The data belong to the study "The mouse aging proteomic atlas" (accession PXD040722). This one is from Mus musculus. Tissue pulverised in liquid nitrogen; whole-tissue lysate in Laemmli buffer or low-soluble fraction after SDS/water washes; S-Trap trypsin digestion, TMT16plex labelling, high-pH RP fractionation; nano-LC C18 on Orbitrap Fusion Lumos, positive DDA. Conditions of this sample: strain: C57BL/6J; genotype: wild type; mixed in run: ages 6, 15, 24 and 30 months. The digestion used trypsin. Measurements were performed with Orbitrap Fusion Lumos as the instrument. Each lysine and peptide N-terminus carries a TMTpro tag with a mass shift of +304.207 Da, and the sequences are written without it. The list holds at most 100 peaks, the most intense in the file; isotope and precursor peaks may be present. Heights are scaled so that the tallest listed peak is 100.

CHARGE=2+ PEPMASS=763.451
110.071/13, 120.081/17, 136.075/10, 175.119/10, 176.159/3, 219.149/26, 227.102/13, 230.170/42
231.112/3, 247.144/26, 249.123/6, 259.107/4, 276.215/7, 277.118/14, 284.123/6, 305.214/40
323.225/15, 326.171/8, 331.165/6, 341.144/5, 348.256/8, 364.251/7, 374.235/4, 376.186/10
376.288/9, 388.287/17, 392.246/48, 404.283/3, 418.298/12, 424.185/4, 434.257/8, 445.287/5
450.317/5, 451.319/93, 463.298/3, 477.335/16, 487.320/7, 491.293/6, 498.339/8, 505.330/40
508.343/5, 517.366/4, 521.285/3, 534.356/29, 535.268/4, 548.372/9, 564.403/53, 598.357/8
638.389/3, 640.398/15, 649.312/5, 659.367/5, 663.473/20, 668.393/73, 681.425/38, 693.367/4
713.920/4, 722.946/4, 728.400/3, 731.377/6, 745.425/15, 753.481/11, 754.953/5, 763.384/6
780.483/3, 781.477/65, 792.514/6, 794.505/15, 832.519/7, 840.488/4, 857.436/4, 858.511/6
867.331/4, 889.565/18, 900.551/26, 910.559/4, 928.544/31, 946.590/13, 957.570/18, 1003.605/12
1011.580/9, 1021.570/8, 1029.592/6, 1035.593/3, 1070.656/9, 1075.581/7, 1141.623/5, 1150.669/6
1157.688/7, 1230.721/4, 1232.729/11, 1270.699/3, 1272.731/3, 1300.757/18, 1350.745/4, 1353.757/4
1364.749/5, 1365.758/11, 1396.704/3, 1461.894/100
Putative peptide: SIYLFM[Oxidation]K, probability 99%
Calculated monoisotopic mass: 1524.8871 Da | Share of listed intensity explained: 48% | Stretches of unproven order: none
Marked peaks:
120.081: immonium F
136.075: immonium Y
305.214: cleaved tag
364.251: a_1
392.246: b_1
451.319: y_1
477.335: a_2
487.320: b_2-H2O
505.330: b_2
534.356: y_2-CH4SO
598.357: y_2
640.398: a_3
668.393: b_3
681.425: y_3-CH4SO
728.400: y_3-NH3
745.425: y_3
753.481: a_4
781.477: b_4
794.505: y_4-CH4SO
858.511: y_4
900.551: a_5
928.544: b_5
957.570: y_5-CH4SO
1011.580: b_6-CH4SO
1021.570: y_5
1070.656: y_6-CH4SO
1075.581: b_6